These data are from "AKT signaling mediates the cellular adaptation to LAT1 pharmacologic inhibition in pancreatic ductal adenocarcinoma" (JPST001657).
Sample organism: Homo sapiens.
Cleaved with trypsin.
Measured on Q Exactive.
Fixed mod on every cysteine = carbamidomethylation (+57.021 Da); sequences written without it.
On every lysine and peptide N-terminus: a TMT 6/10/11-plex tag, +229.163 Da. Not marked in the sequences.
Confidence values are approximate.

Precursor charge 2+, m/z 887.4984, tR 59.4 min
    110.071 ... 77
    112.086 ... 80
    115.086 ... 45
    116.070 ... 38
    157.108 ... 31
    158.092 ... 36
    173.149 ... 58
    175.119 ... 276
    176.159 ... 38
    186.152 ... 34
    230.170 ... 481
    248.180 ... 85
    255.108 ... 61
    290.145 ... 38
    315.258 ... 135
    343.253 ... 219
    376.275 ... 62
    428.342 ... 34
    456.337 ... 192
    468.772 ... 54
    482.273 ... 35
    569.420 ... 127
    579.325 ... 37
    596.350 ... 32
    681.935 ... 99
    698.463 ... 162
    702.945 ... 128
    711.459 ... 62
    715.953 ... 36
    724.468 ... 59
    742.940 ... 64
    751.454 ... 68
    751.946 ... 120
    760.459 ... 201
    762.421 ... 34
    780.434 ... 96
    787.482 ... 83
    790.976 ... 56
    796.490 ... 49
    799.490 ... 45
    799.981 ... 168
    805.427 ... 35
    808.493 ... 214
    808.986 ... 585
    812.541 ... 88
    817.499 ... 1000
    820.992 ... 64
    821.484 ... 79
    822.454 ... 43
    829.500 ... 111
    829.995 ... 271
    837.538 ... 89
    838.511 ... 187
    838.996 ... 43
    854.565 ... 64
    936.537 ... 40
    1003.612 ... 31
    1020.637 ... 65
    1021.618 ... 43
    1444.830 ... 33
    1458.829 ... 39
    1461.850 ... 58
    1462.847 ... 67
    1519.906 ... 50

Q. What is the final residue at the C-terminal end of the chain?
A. R (arginine).

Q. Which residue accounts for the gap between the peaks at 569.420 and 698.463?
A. The step is 129.043; glutamate (E) has residue mass 129.043 and matches it.

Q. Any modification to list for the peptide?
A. Yes, the peptide has phosphorylation on S7.

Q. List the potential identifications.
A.
1. LLLERPS[Phospho]PIRDR 0.99

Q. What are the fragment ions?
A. 112.086 -> imm(R-NH3) | 157.108 -> y1-H2O | 158.092 -> y1-NH3 | 175.119 -> y1 | 230.170 -> whole tag | 290.145 -> y2 | 315.258 -> a1 | 343.253 -> b1 | 428.342 -> a2 | 456.337 -> b2 | 482.273 -> int PIRD | 569.420 -> b3 | 698.463 -> b4 | 751.454 -> b11-H3PO4++ | 822.454 -> y7-H3PO4 | 837.538 -> b5-NH3 | 838.511 -> precursor-H3PO4++ | 854.565 -> b5 | 1020.637 -> b7-H3PO4